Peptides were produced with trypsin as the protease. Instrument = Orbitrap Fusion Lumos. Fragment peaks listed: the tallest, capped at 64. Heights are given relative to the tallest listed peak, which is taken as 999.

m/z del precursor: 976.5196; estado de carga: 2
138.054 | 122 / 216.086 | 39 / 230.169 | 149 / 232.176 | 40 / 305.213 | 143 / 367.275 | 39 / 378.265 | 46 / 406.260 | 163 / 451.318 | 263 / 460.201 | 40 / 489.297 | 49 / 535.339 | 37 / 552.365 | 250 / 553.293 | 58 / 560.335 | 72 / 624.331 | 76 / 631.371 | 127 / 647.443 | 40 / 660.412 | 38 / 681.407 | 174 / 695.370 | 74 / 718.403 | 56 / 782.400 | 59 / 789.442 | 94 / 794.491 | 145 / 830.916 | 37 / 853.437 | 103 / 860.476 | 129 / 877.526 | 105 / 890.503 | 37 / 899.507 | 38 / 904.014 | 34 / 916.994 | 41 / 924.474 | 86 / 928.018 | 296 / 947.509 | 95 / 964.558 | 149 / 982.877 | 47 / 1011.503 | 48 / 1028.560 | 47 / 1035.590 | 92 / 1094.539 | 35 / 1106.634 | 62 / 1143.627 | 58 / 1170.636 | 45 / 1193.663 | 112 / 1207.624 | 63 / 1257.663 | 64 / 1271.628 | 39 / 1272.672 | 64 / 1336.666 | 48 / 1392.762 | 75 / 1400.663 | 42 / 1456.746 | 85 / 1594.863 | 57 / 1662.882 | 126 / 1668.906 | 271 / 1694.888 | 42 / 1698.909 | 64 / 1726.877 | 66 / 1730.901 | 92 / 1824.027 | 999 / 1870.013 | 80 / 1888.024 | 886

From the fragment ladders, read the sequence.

Precursor: m/z 976.5196; charge: 2+; neutral mass: 1951.025 Da.

y ions in order from the C-terminus, measured from water plus a proton (19.018):
y1 451.318: +432.300 = K(+304.21)
y2 552.365: +101.047 = T
y3 681.407: +129.042 = E
y4 794.491: +113.084 = L/I
y6 1028.560: +234.069 = maybe C + M, or M(+15.99) + S; order not shown
y8 1170.636: +142.076 = a gap consistent with A + A
y9 1257.663: +87.027 = S
From the last y ion to the whole peptide (MH+): 694.37 = a stretch of undetermined residues

Here is the b series, read from the N-terminus and starting from a proton (1.007):
b1 406.260: +405.253 = T with the terminal +304.21
b2 553.293: +147.033 = M(+15.99)
b3 624.331: +71.038 = A
b4 695.370: +71.039 = A
b5 782.400: +87.030 = S
b6 853.437: +71.037 = A
b7 924.474: +71.037 = A
b8 1011.503: +87.029 = S
b10 1271.628: +260.125 = maybe L/I + M(+15.99), or P + Y; order not shown
b11 1400.663: +129.035 = E
Spacing between the final b ion and MH+ minus water: 533.36 = maybe K(+304.21) + T; order not shown

Between the cleavages of b 1011.503 and y 794.491, by the precursor mass: 147.05 = M(+15.99)

For the matched peptide, (tmtpro)-TM(ox)AASAASM(ox)IETK(tmtpro), the calculated mass is 1951.025 Da. Note that the steps do not separate L from I.

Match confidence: confident, 99%
Identified fragments: y1 +K(tmtpro) 451.318, y2 +T 552.365, y3 +E 681.407, y4 +I 794.491, y6 +SM(ox) 1028.560, y8 +AA 1170.636, y9 +S 1257.663, b1 +(tmtpro)-T 406.260, b2 +M(ox) 553.293, b3 +A 624.331, b4 +A 695.370, b5 +S 782.400, b6 +A 853.437, b7 +A 924.474, b8 +S 1011.503, b10 +M(ox)I 1271.628, b11 +E 1400.663, y2-NH3 535.339, y5-CH4SO 877.526, y6-CH4SO 964.558, y7-CH4SO 1035.590, y8-CH4SO 1106.634, y9-CH4SO 1193.663, b2-CH4SO 489.297, b3-CH4SO 560.335, b4-CH4SO 631.371, b5-CH4SO 718.403, b6-CH4SO 789.442, b7-CH4SO 860.476, b8-CH4SO 947.509, b9-CH4SO 1094.539, b10-CH4SO 1207.624, b11-CH4SO 1336.666, a1 378.265, whole tag 305.213